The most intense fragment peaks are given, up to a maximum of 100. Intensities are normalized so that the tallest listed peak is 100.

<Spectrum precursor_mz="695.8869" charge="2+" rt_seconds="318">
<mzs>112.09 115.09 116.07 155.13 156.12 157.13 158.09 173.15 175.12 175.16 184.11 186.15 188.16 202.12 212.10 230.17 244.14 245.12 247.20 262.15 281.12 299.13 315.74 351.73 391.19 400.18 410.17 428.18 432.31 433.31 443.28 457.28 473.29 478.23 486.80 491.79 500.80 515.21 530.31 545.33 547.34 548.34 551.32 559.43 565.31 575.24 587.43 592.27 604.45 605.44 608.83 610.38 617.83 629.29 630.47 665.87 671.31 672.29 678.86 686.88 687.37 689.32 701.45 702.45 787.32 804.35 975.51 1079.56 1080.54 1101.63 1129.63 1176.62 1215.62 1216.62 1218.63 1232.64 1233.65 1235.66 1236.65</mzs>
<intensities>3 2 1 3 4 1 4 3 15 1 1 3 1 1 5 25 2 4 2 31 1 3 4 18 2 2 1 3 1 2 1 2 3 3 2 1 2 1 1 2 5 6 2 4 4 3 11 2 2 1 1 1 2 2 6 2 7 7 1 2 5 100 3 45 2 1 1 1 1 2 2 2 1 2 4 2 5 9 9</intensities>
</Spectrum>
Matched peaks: 689.32 = y6, 702.45 = b2, 262.15 = y2, 230.17 = whole tag, 175.12 = y1, 587.43 = b1, 672.29 = y6-NH3, 671.31 = y6-H2O, 212.10 = internal PN, 687.37 = prec-NH3++, 158.09 = y1-NH3, 245.12 = y2-NH3, 559.43 = a1, 565.31 = b6++, 112.09 = immonium R-NH3, 299.13 = internal PNS, 575.24 = y5-NH3, 478.23 = y4, 428.18 = internal PNSE, 457.28 = b4++, 686.88 = prec-H2O++, 1129.63 = b6, 244.14 = y2-H2O, 500.80 = b5++, 391.19 = y3, 787.32 = y7-NH3, 592.27 = y5, 1101.63 = a6, 804.35 = y7, 184.11 = internal PN-CO, 608.83 = b7++, 515.21 = internal PNSES, 281.12 = internal PNS-H2O, 491.79 = b5-H2O++
Top candidate: (+229.16)-K(+229.16)DPNSESR
Probability: 99%
Mods: a TMT 6/10/11-plex tag on the N-terminus and a TMT 6/10/11-plex tag on K1
Calculated mass: 1389.7618 Da
Intensity explained: 70%
Backbone bonds with an ion: 7 of 7
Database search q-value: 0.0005
Order taken from the database: none

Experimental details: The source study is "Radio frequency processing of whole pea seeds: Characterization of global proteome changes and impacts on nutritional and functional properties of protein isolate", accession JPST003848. Material from Lathyrus oleraceus subsp. oleraceus was analysed. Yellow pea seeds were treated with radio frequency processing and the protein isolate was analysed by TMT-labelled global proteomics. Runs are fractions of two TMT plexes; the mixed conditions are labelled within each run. The sample: material: seed protein isolate. The proteins had been digested by trypsin. Mass spectrometer: Q Exactive. Fragmentation method: HCD.